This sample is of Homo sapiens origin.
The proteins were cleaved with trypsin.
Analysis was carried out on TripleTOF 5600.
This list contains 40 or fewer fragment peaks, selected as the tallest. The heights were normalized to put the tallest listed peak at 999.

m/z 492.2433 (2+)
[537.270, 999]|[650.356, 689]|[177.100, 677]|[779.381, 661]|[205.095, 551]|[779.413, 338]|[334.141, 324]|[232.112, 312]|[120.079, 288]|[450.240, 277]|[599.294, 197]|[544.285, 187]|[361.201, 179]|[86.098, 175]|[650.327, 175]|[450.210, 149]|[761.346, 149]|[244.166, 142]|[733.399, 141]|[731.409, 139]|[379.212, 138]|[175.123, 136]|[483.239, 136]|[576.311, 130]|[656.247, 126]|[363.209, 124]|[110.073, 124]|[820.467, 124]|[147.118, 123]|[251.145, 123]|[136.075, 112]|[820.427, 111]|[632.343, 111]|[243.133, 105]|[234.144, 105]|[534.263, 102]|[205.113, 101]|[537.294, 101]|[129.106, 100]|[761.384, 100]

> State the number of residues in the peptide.
9 residues long.

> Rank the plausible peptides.
GFELSSSTR - very high, 99%

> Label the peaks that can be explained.
immonium L/I 86.098, immonium F 120.079, y1 175.123, a2 177.100, b2 205.095, b3 334.141, y3 363.209, y4 450.240, parent-H2O²⁺ 483.239, b5 534.263, y5 537.270, y6-H2O 632.343, y6 650.356, y7-H2O 761.384, y7 779.381

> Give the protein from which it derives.
Phosphatidylinositol 4-phosphate 3-kinase C2 domain-containing subunit alpha (PIK3C2A, O00443), residues 54 to 62.

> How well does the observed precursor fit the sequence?
Expected m/z 492.2433; deviation +0.1 ppm.